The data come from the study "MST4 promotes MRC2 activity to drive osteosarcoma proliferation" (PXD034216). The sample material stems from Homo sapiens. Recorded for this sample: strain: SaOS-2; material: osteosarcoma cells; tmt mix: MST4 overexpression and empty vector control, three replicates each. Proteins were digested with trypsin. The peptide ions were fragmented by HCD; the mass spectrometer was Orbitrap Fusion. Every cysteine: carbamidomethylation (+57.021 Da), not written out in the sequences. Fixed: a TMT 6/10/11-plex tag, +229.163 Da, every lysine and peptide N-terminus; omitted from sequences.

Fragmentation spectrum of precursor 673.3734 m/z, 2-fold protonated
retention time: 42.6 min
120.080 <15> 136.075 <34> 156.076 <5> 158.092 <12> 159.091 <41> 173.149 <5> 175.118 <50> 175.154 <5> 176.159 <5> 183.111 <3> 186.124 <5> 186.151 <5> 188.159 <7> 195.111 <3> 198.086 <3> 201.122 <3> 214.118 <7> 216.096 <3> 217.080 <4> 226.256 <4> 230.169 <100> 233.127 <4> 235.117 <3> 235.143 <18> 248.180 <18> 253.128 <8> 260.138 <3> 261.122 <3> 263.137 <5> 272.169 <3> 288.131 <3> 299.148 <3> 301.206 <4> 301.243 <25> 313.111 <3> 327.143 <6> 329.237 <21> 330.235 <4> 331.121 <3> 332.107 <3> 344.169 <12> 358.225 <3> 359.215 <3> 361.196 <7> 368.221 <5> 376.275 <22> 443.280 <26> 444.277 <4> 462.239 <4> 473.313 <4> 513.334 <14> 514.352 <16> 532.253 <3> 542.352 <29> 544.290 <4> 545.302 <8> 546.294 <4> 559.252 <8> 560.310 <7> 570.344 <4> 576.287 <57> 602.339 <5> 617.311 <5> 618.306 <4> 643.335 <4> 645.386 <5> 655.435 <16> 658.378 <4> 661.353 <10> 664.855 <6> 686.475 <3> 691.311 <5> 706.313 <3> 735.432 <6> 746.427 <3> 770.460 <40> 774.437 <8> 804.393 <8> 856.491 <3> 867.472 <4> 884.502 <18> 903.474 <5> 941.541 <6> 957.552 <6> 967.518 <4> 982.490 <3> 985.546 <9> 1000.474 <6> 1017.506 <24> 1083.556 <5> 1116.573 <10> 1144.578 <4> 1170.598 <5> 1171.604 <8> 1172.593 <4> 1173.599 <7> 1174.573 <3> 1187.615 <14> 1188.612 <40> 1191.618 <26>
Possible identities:
1. VNVIDNTWR	0.99
Modified residues: only the fixed ones
Molecular formula: C57[13C]4H97N16[15N]O17
Bonds covered: 8 of 8
Protein: Metaxin-3 (MTX3, Q5HYI7)
Position in protein: 39-47
Protein's organism: Homo sapiens
Measured neutral mass: 1344.732 Da
Residues whose order the peaks leave open: none
Ion assignments:
158.092	y1-NH3
159.091	imm W
175.118	y1
186.124	int NV-CO
198.086	int NT-H2O
214.118	int NV
216.096	int NT
230.169	tag ion
260.138	int TW-CO
288.131	int TW
301.243	a1
313.111	int DNT-H2O
329.237	b1
331.121	int DNT
344.169	y2-NH3
361.196	y2
443.280	b2
462.239	y3
514.352	a3
542.352	b3
576.287	y4
655.435	b4
664.855	parent-NH3^2
691.311	y5
770.460	b5
804.393	y6
867.472	b6-NH3
884.502	b6
903.474	y7
957.552	a7
985.546	b7
1000.474	y8-NH3
1017.506	y8